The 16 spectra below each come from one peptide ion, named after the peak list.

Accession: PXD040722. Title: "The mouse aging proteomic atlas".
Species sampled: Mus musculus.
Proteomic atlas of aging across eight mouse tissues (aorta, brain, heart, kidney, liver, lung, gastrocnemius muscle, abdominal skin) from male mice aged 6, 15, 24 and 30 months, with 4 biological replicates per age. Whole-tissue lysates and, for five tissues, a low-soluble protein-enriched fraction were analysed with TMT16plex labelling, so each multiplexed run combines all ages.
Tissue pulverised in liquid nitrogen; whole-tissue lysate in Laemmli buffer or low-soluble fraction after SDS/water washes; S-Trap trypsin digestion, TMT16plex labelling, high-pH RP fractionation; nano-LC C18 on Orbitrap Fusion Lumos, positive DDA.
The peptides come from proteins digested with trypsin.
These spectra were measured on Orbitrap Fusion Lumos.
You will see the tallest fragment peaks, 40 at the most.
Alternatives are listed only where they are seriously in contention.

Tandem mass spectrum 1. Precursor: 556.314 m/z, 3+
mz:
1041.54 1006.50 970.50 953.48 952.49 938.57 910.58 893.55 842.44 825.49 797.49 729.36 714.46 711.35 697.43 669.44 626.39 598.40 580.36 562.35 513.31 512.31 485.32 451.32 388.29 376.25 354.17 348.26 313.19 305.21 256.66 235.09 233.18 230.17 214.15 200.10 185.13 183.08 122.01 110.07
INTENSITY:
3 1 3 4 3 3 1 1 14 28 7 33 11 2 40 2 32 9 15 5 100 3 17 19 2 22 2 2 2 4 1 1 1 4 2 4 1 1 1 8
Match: [+304.2071]-AHIAQLC[+45.9877]EK[+304.2071] (0.90)
Peak identities: 110.07 Imm-H, 185.13 internal-IA, 200.10 internal-AQ, 305.21 whole tag, 313.19 internal-IAQ, 348.26 a1, 376.25 b1, 451.32 y1, 485.32 a2, 513.31 b2, 562.35 y2-H2O, 580.36 y2, 598.40 a3, 626.39 b3, 669.44 a4, 697.43 b4, 711.35 y3-H2O, 729.36 y3, 797.49 a5, 825.49 b5, 842.44 y4, 910.58 a6, 938.57 b6, 952.49 y5-H2O, 953.48 y5-NH3, 970.50 y5, 1041.54 y6

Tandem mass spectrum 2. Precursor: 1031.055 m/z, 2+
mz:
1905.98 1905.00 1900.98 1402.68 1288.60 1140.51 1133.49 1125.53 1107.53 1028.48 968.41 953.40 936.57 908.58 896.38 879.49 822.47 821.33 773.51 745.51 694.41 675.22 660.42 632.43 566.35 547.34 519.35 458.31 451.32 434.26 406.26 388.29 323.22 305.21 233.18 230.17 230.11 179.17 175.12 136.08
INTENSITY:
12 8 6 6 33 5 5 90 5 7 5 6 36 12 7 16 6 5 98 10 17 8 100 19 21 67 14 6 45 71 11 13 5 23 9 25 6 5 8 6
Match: [+304.2071]-ELLLYPC[+45.9877]GQQDK[+304.2071] (0.90)
From protein: SH2 domain-containing protein 4A (Sh2d4a, Q9D7V1)
Peak identities: 136.08 Imm-Y, 305.21 whole tag, 406.26 a1, 434.26 b1, 451.32 y1, 519.35 a2, 547.34 b2, 566.35 y2, 632.43 a3, 660.42 b3, 675.22 internal-PC[+45.9877]GQQD, 694.41 y3, 745.51 a4, 773.51 b4, 822.47 y4, 879.49 y5, 908.58 a5, 936.57 b5, 1028.48 y6, 1107.53 y7-H2O, 1125.53 y7, 1288.60 y8

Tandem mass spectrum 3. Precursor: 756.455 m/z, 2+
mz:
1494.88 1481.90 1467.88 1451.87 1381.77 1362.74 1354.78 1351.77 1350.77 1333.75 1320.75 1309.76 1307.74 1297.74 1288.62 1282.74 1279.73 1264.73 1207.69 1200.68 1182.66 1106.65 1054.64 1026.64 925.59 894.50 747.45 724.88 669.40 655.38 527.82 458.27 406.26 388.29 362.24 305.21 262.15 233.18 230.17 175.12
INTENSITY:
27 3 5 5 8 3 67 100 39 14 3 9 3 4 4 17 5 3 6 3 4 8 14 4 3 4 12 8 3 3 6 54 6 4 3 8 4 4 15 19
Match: [+304.2071]-TSK[+304.2071]EPVSR (0.98)
Backbone bonds with an ion: 5 of 7
From protein: AP-2 complex subunit alpha-1 (Ap2a1, P17426)
Peak identities: 175.12 y1, 262.15 y2, 305.21 whole tag, 406.26 b1, 458.27 y4, 527.82 b4++, 669.40 b7++, 747.45 prec-H2O++, 925.59 b3, 1026.64 a4, 1054.64 b4, 1106.65 y7, 1320.75 b7-NH3

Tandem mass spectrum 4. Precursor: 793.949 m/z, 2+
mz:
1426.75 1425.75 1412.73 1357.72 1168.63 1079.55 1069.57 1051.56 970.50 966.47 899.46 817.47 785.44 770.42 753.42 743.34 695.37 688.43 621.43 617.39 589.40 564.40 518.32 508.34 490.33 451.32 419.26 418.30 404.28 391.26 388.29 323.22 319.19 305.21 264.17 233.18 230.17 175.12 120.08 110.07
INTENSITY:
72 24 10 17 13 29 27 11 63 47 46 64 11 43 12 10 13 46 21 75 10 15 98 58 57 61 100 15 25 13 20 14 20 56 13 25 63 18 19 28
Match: [+304.2071]-NVVAEC[+45.9877]LGK[+304.2071] (0.90)
From protein: Cullin-associated NEDD8-dissociated protein 1 (Cand1, Q6ZQ38)
Peak identities: 305.21 whole tag, 391.26 a1, 419.26 b1, 451.32 y1, 490.33 a2, 508.34 y2, 518.32 b2, 589.40 a3, 617.39 b3, 621.43 y3, 688.43 b4, 770.42 y4, 785.44 prec-NH3++, 817.47 b5, 899.46 y5, 966.47 b6, 970.50 y6, 1051.56 y7-H2O, 1069.57 y7, 1079.55 b7, 1168.63 y8

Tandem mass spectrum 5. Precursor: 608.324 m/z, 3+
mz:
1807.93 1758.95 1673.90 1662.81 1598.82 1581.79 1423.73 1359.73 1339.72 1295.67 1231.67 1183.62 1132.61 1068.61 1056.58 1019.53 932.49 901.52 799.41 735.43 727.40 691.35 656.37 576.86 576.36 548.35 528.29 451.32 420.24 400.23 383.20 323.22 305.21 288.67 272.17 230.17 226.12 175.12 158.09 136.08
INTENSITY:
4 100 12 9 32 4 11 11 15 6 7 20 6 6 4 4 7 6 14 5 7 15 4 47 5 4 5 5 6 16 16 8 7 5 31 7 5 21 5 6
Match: [+304.2071]-DRPAM[+15.9949]QLYQPGAR (0.99)
Backbone bonds with an ion: 8 of 12
From protein: UPF3 regulator of nonsense transcripts homolog B (yeast) (Upf3b, Q3ULL6)
Peak identities: 136.08 Imm-Y, 158.09 y1-NH3, 175.12 y1, 226.12 internal-PGA, 288.67 b2++, 305.21 whole tag, 383.20 y4-NH3, 400.23 y4, 420.24 b1, 528.29 y5, 548.35 a2, 656.37 b3-NH3, 691.35 y6, 727.40 b4-NH3, 932.49 y8, 1019.53 b6, 1068.61 b7-CH4SO, 1132.61 b7, 1183.62 y11-CH4SO, 1231.67 b8-CH4SO, 1295.67 b8, 1339.72 y12-CH4SO, 1359.73 b9-CH4SO, 1423.73 b9

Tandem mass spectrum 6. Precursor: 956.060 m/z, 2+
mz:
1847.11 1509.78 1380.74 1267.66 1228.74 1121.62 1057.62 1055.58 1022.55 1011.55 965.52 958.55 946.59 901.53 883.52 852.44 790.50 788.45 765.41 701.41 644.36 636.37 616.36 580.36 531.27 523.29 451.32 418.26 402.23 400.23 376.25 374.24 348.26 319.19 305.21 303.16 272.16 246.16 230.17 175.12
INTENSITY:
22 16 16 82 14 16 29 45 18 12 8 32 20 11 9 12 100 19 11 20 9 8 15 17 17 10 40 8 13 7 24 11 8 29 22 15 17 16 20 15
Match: [+304.2071]-AM[+15.9949]LESIGVPLEK[+304.2071] (0.99)
Backbone bonds with an ion: 10 of 11
From protein: Tyrosine--tRNA ligase, cytoplasmic (Yars1, Q91WQ3)
Peak identities: 305.21 whole tag, 348.26 a1, 376.25 b1, 451.32 y1, 523.29 b2, 580.36 y2, 636.37 b3, 701.41 b4-CH4SO, 765.41 b4, 788.45 b5-CH4SO, 790.50 y4, 852.44 b5, 901.53 b6-CH4SO, 946.59 y6, 958.55 b7-CH4SO, 965.52 b6, 1022.55 b7, 1057.62 b8-CH4SO, 1121.62 b8

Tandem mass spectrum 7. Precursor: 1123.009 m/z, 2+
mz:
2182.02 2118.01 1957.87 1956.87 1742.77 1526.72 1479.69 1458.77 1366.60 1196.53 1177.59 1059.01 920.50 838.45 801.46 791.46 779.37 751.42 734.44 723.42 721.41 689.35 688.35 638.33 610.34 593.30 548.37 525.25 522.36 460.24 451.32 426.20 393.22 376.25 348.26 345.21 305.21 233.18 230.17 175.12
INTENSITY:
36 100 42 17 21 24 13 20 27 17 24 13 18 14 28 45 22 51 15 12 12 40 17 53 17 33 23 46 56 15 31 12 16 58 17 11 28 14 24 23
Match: [+304.2071]-AC[+45.9877]LISM[+15.9949]GYNM[+15.9949]GEAEFAR (0.90)
From protein: F-actin cross-linking protein (Actn1, A1BN54)
Peak identities: 175.12 y1, 305.21 whole tag, 348.26 a1, 376.25 b1, 393.22 y3, 525.25 b2, 593.30 y5, 610.34 a3, 638.33 b3, 723.42 a4, 751.42 b4, 779.37 y7, 838.45 b5, 1196.53 y11-CH4SO

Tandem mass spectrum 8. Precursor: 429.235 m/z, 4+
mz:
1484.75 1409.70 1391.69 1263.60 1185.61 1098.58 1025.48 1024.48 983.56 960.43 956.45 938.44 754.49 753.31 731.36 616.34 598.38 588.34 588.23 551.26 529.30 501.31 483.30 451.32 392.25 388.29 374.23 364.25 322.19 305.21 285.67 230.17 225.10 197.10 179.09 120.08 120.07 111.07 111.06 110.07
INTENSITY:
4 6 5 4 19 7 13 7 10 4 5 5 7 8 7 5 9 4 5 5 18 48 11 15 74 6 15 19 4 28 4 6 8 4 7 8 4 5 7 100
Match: [+304.2071]-SHSDNDRFK[+304.2071] (0.99)
Backbone bonds with an ion: 7 of 8
From protein: Serine/arginine-rich splicing factor 10 (Srsf10, Q9R0U0)
Peak identities: 110.07 Imm-H, 111.07 Imm-H isotope, 120.08 Imm-F, 197.10 internal-HS-CO, 225.10 internal-HS, 305.21 whole tag, 364.25 a1, 392.25 b1, 451.32 y1, 501.31 a2, 529.30 b2, 588.34 a3, 598.38 y2, 616.34 b3, 731.36 b4, 754.49 y3, 960.43 b6, 983.56 y5, 1098.58 y6, 1185.61 y7, 1263.60 b8

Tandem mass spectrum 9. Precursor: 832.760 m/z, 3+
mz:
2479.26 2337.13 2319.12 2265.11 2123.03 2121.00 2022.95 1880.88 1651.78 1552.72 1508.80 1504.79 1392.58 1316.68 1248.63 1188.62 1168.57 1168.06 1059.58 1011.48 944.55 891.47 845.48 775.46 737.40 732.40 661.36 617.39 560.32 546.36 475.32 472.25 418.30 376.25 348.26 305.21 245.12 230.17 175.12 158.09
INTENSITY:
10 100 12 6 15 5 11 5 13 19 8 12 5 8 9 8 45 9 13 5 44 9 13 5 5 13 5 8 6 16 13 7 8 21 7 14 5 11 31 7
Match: [+304.2071]-AVAAGNSC[+45.9877]RQEDVIATANLSR (0.90)
Peak identities: 158.09 y1-NH3, 175.12 y1, 245.12 y2-NH3, 305.21 whole tag, 348.26 a1, 376.25 b1, 472.25 y4-NH3, 475.32 b2, 546.36 b3, 560.32 y5, 617.39 b4, 661.36 y6, 732.40 y7, 845.48 y8, 944.55 y9, 1011.48 y19++, 1059.58 y10, 1188.62 y11, 1248.63 prec++, 1316.68 y12, 1552.72 b12, 1651.78 b13, 2121.00 y20

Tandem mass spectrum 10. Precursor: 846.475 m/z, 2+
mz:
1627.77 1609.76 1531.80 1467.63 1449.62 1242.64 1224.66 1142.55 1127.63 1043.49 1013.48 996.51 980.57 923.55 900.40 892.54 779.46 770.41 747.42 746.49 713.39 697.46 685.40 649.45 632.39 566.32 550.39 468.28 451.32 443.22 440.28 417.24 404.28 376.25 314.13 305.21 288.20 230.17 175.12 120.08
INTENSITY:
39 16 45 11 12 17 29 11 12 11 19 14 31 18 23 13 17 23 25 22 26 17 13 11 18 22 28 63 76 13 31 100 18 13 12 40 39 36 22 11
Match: [+304.2071]-YPC[+45.9877]LSEVVK[+304.2071] (0.90)
From protein: 5'-3' exoribonuclease 1 (Xrn1, P97789)
Peak identities: 305.21 whole tag, 440.28 a1, 451.32 y1, 468.28 b1, 550.39 y2, 649.45 y3, 1043.49 b6, 1142.55 b7, 1224.66 y8

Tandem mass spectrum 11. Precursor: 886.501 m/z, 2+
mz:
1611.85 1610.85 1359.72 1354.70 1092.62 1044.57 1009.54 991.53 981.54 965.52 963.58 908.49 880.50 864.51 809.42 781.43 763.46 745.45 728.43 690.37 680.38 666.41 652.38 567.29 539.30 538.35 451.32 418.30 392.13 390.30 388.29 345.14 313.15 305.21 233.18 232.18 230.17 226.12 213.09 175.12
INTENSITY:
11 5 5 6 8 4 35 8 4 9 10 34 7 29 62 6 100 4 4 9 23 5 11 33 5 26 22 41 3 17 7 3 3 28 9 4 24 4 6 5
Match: [+304.2071]-LC[+45.9877]IEVTPQSK[+304.2071] (0.90)
From protein: ATP-binding cassette sub-family E member 1 (Abce1, P61222)
Peak identities: 226.12 internal-PQ, 305.21 whole tag, 313.15 internal-PQS, 390.30 a1, 392.13 internal-C[+45.9877]IE, 418.30 b1, 451.32 y1, 538.35 y2, 539.30 a2, 567.29 b2, 652.38 a3, 666.41 y3, 680.38 b3, 745.45 y4-H2O, 763.46 y4, 781.43 a4, 809.42 b4, 864.51 y5, 880.50 a5, 908.49 b5, 963.58 y6, 981.54 a6, 991.53 b6-H2O, 1009.54 b6, 1092.62 y7, 1354.70 y9

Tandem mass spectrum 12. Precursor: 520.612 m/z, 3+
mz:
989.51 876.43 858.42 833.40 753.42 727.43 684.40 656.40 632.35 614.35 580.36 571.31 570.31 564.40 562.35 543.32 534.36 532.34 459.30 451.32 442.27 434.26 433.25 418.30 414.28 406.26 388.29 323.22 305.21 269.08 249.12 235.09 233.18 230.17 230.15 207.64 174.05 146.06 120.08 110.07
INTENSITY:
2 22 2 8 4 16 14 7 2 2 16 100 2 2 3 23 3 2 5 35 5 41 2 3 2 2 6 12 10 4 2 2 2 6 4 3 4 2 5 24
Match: [+304.2071]-EHIC[+45.9877]FEK[+304.2071] (0.90)
From protein: Oxidoreductase NAD-binding domain-containing protein 1 (Oxnad1, Q8VE38)
Peak identities: 110.07 Imm-H, 120.08 Imm-F, 305.21 whole tag, 406.26 a1, 434.26 b1, 451.32 y1, 543.32 a2, 562.35 y2-H2O, 571.31 b2, 580.36 y2, 656.40 a3, 684.40 b3, 727.43 y3, 833.40 b4, 858.42 y4-H2O, 876.43 y4, 989.51 y5

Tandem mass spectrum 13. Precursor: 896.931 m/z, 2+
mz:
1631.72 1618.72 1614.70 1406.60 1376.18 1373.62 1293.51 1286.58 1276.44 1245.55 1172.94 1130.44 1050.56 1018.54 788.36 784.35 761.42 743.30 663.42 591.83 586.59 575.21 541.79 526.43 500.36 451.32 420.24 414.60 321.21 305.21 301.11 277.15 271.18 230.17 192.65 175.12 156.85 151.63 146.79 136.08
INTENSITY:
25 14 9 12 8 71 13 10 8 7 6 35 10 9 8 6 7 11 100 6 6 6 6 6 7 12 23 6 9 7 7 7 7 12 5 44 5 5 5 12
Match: [+304.2071]-DSSC[+45.9877]SQGDYLVLR (0.90)
From protein: Cubilin (Cubn, Q9JLB4)
Peak identities: 136.08 Imm-Y, 175.12 y1, 271.18 y2-NH3, 277.15 internal-YL, 301.11 internal-QGD, 305.21 whole tag, 420.24 b1, 500.36 y4, 663.42 y5, 743.30 b4, 761.42 y6-NH3, 1050.56 y9, 1130.44 b8, 1286.58 y11, 1293.51 b9, 1373.62 y12, 1406.60 b10

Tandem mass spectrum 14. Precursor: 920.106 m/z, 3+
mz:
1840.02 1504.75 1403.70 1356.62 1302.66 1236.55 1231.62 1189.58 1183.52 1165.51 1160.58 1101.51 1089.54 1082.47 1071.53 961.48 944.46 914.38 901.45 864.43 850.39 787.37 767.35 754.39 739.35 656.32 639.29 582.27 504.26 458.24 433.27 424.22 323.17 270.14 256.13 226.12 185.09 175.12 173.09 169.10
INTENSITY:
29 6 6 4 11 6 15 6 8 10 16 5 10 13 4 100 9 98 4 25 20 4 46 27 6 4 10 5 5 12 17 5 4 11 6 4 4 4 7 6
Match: [+304.2071]-QC[+45.9877]GQM[+15.9949]PATATTAAAQPPTAHGPER (0.90)
From protein: BAG family molecular chaperone regulator 3 (Bag3, Q9JLV1)
Peak identities: 169.10 internal-PA, 173.09 internal-AT, 175.12 y1, 226.12 internal-QP, 270.14 internal-PAT, 323.17 internal-QPP, 424.22 internal-QPPT, 433.27 b1, 458.24 y4, 504.26 internal-PPTAH, 582.27 b2, 639.29 b3, 739.35 a4, 767.35 b4, 850.39 b5-CH4SO, 864.43 y8, 914.38 b5, 944.46 y9-NH3, 961.48 y9, 1071.53 y10-H2O, 1082.47 b7, 1089.54 y10, 1160.58 y11, 1165.51 b8-H2O, 1183.52 b8, 1231.62 y12, 1236.55 b9-H2O, 1302.66 y13, 1403.70 y14, 1504.75 y15

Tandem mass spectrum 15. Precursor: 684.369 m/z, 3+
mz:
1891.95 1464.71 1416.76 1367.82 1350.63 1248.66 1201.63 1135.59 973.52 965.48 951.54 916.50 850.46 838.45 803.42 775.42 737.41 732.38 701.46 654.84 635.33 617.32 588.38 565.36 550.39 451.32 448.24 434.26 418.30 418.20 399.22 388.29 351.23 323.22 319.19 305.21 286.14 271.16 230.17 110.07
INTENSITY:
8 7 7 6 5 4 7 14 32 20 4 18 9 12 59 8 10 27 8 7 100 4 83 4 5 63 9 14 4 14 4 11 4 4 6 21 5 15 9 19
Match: [+304.2071]-ESNPALGIDC[+45.9877]LHK[+304.2071] (0.90)
From protein: T-complex protein 1 subunit epsilon (Cct5, P80316)
Peak identities: 110.07 Imm-H, 286.14 internal-GID, 305.21 whole tag, 351.23 y3++, 399.22 internal-LGID, 434.26 b1, 451.32 y1, 588.38 y2, 617.32 b3-H2O, 635.33 b3, 701.46 y3, 732.38 b4, 775.42 a5, 803.42 b5, 850.46 y4, 916.50 b6, 965.48 y5, 973.52 b7, 1135.59 y7, 1201.63 b9, 1248.66 y8, 1350.63 b10, 1416.76 y10

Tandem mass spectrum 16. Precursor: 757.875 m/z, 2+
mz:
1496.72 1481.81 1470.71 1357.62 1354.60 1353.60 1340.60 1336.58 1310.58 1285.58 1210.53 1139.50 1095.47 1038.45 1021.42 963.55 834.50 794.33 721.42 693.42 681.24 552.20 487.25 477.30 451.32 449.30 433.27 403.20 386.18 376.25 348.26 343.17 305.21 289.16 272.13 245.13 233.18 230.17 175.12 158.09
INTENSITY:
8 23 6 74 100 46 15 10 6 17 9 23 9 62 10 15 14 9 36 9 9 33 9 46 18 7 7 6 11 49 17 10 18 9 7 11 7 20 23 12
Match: [+304.2071]-ATPFIEC[+45.9877]NGGR (0.90)
From protein: Collagen alpha-2(IV) chain (Col4a2, P08122)
Peak identities: 158.09 y1-NH3, 175.12 y1, 245.13 internal-PF, 272.13 y3-NH3, 289.16 y3, 305.21 whole tag, 348.26 a1, 376.25 b1, 386.18 y4-NH3, 403.20 y4, 449.30 a2, 477.30 b2, 487.25 internal-PFIE, 552.20 y5, 681.24 y6, 693.42 a4, 721.42 b4, 794.33 y7, 834.50 b5, 963.55 b6, 1021.42 y9-NH3, 1038.45 y9, 1139.50 y10